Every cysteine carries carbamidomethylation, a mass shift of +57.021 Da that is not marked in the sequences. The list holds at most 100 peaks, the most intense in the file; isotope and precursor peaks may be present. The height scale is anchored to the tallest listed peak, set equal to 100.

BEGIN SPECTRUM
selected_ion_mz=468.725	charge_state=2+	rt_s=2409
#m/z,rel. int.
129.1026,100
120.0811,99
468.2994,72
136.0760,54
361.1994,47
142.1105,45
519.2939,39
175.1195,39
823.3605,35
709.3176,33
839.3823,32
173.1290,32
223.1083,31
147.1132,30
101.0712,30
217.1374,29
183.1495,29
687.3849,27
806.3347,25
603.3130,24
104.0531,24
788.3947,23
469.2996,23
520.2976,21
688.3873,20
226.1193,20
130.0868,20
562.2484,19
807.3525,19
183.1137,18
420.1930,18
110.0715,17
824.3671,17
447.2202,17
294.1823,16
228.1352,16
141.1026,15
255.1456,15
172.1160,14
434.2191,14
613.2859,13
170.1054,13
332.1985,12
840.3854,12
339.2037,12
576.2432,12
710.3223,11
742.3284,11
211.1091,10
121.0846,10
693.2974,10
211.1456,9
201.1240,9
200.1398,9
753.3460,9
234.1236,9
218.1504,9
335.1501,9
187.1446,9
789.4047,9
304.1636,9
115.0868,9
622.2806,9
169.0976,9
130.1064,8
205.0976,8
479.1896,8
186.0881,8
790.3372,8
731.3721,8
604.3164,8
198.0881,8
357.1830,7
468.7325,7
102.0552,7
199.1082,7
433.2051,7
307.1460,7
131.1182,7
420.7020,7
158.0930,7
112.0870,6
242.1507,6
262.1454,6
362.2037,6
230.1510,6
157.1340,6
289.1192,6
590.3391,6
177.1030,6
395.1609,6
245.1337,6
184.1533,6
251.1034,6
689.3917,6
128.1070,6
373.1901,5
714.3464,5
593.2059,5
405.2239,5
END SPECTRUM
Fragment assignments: y1 +K 147.1132, y2 +A 218.1504, y4 +DN 447.2202, y5 +D 562.2484, y6 +F 709.3176, y7 +N 823.3605, b2 +IN 228.1352, b7 790.3372, y1-18 129.1026, y1-17 130.0868, y2-17 201.1240, y7-17 806.3347, b2-17 211.1091, a2 200.1398, imm F 120.0811, imm F 13C 121.0846, y1-18 13C 130.1064, y6 13C 710.3223, y7 13C 824.3671
Match: INFDDNAK - very strong
Mods: none | Elemental formula: C40H61N11O15 | Calculated mass: 935.4349 Da | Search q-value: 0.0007 | Measured neutral mass: 935.435 Da
Likely also present: FGQGLEER [z=2] - y1 175.1195, b2 205.0976, y2 304.1636, y3 433.2051, y5 603.3130, y6 731.3721, y7 788.3947

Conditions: The sample analysed here came from Bombyx mori. The sample: material: whole animal; time: pupa, day 3 post-pupation; stage: pupa. Protein cleavage by trypsin. Data were collected with HCD fragmentation on Orbitrap Exploris 480.